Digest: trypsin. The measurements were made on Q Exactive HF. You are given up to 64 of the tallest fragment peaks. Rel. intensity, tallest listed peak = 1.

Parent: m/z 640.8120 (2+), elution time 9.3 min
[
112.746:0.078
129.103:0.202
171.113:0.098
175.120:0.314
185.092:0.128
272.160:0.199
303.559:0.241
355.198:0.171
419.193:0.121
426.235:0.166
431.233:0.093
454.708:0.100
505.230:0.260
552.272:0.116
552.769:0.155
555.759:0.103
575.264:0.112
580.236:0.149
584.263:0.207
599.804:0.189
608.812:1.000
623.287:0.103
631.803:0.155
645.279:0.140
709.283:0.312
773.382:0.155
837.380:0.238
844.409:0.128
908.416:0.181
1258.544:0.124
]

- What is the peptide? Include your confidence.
  LGTTAKEEM[Oxidation]ER - 99%

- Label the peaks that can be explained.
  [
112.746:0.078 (?)
129.103:0.202 (?)
171.113:0.098 (b2)
175.120:0.314 (y1)
185.092:0.128 (?)
272.160:0.199 (b3)
303.559:0.241 (?)
355.198:0.171 (b4-H2O)
419.193:0.121 (y6^2)
426.235:0.166 (b5-H2O)
431.233:0.093 (?)
454.708:0.100 (y7^2)
505.230:0.260 (y8^2)
552.272:0.116 (y10-CH4SO^2)
552.769:0.155 (y10-CH4SO^2 isotope)
555.759:0.103 (y9^2)
575.264:0.112 (y10-H2O^2)
580.236:0.149 (y4)
584.263:0.207 (y10^2)
599.804:0.189 (?)
608.812:1.000 (prec-CH4SO^2)
623.287:0.103 (?)
631.803:0.155 (prec-H2O^2)
645.279:0.140 (y5-CH4SO)
709.283:0.312 (y5)
773.382:0.155 (y6-CH4SO)
837.380:0.238 (y6)
844.409:0.128 (?)
908.416:0.181 (y7)
1258.544:0.124 (?)
]

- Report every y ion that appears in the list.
  y1, y4, y5, y6, y7, y8, y9 and y10.

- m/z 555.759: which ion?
  m/z 555.759 is labelled y9^2, which refers to the last 9 residues (TTAKEEMER), charge 2+.

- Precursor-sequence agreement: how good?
  The calculated m/z equals 640.8112; accordingly, the error equals +1.3 ppm.

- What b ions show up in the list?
  b2 and b3.